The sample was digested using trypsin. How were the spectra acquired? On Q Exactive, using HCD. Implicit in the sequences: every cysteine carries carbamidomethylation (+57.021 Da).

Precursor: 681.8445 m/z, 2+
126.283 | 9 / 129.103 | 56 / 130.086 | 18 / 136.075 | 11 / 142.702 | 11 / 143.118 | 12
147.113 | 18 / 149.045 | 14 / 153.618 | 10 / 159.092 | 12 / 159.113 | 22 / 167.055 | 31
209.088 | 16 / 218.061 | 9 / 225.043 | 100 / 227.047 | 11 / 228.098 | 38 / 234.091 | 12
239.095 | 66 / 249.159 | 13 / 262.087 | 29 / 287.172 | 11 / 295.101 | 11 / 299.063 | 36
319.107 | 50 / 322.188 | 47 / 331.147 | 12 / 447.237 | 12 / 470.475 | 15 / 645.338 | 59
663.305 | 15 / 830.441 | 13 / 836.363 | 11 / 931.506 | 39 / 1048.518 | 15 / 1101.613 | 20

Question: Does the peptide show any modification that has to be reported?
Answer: No modifications to list.

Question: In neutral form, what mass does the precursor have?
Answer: First m/z − 1.00728, then × 2: 1361.674 Da.

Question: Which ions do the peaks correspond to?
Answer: y1 147.113 | y3 447.237 | y5 645.338 | y7 830.441 | y8 931.506 | y10 1101.613 | b2 262.087 | b3 319.107 | y1-H2O 129.103 | y1-NH3 130.086 | a2 234.091 | TGK internal 287.172 | CGI internal 331.147 | immonium W 159.092

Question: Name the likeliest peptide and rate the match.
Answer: TCGITGKPTNWK
Posterior probability: 0.99

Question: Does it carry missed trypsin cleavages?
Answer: None present.

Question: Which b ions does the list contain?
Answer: b2 and b3.

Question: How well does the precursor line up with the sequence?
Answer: The calculated value is m/z 681.8454, and the resulting error is -1.3 ppm.

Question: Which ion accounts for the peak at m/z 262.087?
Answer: It is b2 at m/z 262.087: the first 2 residues (TC), charge 1+.